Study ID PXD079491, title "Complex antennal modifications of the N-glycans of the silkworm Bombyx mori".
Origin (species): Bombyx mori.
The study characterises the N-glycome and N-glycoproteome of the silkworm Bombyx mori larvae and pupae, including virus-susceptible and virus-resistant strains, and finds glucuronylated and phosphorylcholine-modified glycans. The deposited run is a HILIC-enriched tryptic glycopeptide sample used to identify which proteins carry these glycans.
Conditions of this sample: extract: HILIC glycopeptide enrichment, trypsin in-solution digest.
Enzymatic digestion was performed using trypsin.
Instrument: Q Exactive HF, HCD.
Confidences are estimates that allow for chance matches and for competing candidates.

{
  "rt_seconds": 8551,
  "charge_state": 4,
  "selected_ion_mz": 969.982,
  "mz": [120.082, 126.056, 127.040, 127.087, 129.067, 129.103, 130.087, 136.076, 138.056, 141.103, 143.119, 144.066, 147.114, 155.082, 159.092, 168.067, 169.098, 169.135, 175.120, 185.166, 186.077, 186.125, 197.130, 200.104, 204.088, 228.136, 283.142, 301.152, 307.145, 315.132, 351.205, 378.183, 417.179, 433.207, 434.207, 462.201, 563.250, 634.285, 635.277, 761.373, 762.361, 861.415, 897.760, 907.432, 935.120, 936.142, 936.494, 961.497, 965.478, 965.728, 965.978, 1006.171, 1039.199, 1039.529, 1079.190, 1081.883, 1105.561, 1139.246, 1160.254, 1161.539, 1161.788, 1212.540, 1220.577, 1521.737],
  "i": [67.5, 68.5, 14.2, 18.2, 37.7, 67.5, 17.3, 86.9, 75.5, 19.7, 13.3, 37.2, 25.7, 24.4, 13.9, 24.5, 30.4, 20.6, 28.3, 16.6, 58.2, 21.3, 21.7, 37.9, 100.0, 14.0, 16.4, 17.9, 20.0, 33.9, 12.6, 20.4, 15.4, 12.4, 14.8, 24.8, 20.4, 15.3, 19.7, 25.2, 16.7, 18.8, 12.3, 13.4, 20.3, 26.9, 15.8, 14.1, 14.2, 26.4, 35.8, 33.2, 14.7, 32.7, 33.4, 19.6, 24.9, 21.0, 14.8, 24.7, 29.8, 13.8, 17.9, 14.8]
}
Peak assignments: 147.114 y1 +K; 307.145 y2 +C(cam); 378.183 y3 +A; 1212.540 y10; 1521.737 y13 +PVL; 761.373 y13 2+; 1220.577 y22 2+; 897.760 y24 3+ +NH; 1006.171 y27 3+ +IVL; 1039.199 y28 3+ +V; 1081.883 y29 3+ +Q; 1105.561 y30 3+ +A; 1139.246 y31 3+ +T; 129.067 b2 +GA; 200.104 b3 +A; 315.132 b4 +D; 462.201 b5 +F; 563.250 b6 +T; 634.285 b7 +A; 861.415 b9 +QV; 129.103 y1-H2O; 130.087 y1-NH3; 434.207 a5; 965.478 p-H2O 4+; 965.728 p-NH3 4+; 283.142 PGQ internal; 301.152 TAQ internal; 120.082 immonium F; 136.076 immonium Y; 965.978 p-NH3 4+ isotope; 1039.529 y28 3+ isotope
Candidates:
- GAADFTAQVIVLNHPGQISN(deam)GYTPVLDC(cam)HTAHIAC(cam)K [favoured, 70%]
Observed mass: 3875.899 Da